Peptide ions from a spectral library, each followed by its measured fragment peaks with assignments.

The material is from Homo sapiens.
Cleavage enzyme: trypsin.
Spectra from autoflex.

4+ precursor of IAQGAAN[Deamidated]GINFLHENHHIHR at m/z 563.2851
[313.182] 18 [b3]
[363.736] 14
[425.258] 31 [y3]
[454.193] 15
[456.259] 17
[471.217] 17
[512.727] 16
[517.759] 15
[524.627] 14
[566.754] 18
[574.624] 17
[580.285] 32 [y14^3]
[588.296] 16 [y9-17^2]
[592.294] 16
[596.813] 21 [y9^2]
[597.307] 21
[598.295] 19
[599.294] 19
[603.977] 17 [y15^3]
[604.291] 14
[626.307] 18
[635.281] 20
[683.669] 19
[719.345] 14 [b14^2]
[727.359] 84 [y11^2]
[753.378] 22
[783.893] 18 [y12^2]
[784.419] 25
[812.404] 17
[812.417] 19 [y13^2]
[813.414] 22 [y6]
[869.922] 100 [y14^2]
[870.436] 29
[896.932] 29 [y15-17^2]
[905.439] 17 [y15^2]
[940.972] 15 [y16^2]
[943.466] 15
[1025.491] 14
[1079.519] 31 [y8]
[1192.605] 14 [y9]
Estimated confidence: 98%